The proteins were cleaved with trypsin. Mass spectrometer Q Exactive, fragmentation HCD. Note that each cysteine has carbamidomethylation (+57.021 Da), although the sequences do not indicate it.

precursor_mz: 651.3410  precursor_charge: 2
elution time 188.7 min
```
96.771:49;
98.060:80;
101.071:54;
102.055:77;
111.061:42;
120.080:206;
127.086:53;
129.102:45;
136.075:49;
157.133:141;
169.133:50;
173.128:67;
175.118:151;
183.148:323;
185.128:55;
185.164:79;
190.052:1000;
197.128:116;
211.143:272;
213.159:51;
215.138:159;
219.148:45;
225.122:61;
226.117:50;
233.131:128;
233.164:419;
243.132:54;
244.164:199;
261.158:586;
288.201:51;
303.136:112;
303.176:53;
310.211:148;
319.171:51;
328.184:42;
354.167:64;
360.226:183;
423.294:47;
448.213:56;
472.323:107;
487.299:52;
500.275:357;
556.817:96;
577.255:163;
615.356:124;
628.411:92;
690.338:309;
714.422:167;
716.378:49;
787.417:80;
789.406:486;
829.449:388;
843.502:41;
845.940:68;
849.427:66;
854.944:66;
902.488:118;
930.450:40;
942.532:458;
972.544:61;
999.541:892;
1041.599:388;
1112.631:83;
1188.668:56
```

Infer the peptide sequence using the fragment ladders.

For precursor m/z 651.3410 and charge 2+: neutral mass 1300.667 Da.

y ladder, read from the C-terminal end, beginning with water plus a proton (19.018):
y1 175.118: +156.100 = R
y3 319.171: +144.053 = a gap consistent with G + S
y4 448.213: +129.042 = E
y5 577.255: +129.042 = E
y6 690.338: +113.083 = L/I
y7 789.406: +99.068 = V
y8 902.488: +113.082 = L/I
y9 999.541: +97.053 = P
y10 1112.631: +113.090 = L/I
From the end of the y ladder to the whole peptide (MH+): 189.04 = M(+15.99) with the terminal +42.01

Reading the b ions from the N-terminus, with a proton (1.007) as the start:
b1 190.052: +189.045 = M(+15.99) with the terminal +42.01
b2 303.136: +113.084 = L/I

These steps get as far as (ac)-M(ox)LPLVLEE<gap 144.053>R, leaving the gaps open. L is written for L/I.

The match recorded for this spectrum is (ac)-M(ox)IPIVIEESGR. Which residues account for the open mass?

SG accounts for the 144.053 gap (calc. 144.053).
Its calculated mass is 1300.670 Da, and the precursor gives 1300.667.

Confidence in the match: very high
Matched peaks: {"102.06": "E immonium", "175.12": "y1", "190.05": "b1", "303.14": "b2", "310.21": "PIV internal", "319.17": "y3", "423.29": "IPIV internal", "448.21": "y4", "500.28": "y9^2", "556.82": "y10^2", "577.26": "y5", "690.34": "y6", "789.41": "y7", "902.49": "y8", "999.54": "y9", "1112.63": "y10"}